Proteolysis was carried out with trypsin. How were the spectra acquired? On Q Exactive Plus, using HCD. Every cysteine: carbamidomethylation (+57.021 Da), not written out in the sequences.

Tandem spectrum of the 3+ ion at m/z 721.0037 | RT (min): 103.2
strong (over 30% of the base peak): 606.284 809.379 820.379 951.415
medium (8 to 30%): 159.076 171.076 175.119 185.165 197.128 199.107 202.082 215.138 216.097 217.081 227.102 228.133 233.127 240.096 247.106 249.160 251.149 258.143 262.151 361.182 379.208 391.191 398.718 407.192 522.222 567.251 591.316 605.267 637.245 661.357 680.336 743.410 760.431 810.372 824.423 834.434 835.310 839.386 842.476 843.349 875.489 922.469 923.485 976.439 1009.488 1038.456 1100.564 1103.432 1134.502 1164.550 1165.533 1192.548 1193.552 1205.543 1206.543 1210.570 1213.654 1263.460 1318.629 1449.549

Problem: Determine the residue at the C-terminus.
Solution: That is arginine (R).

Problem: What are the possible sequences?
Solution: GSGN(deam)HLLELSNSMVDSQESR (fairly confident)

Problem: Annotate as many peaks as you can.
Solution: 175.119 [y1], 202.082 [b3], 216.097 [internal SQ], 217.081 [internal ES], 251.149 [internal HL], 262.151 [y2], 391.191 [y3], 567.251 [b6], 606.284 [y5], 680.336 [b7], 809.379 [b8], 820.379 [y7], 922.469 [b9], 951.415 [y8], 1009.488 [b10], 1038.456 [y9], 1192.548 [b12-H2O], 1193.552 [b12-NH3], 1210.570 [b12]

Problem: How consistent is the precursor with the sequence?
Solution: The deviation from the calculated m/z of 720.9991 is +6.4 ppm.

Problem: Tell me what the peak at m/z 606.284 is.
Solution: The ion y5 gives the peak at m/z 606.284; it corresponds to the last 5 residues (SQESR), charge 1+.

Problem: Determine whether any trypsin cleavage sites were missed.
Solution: No.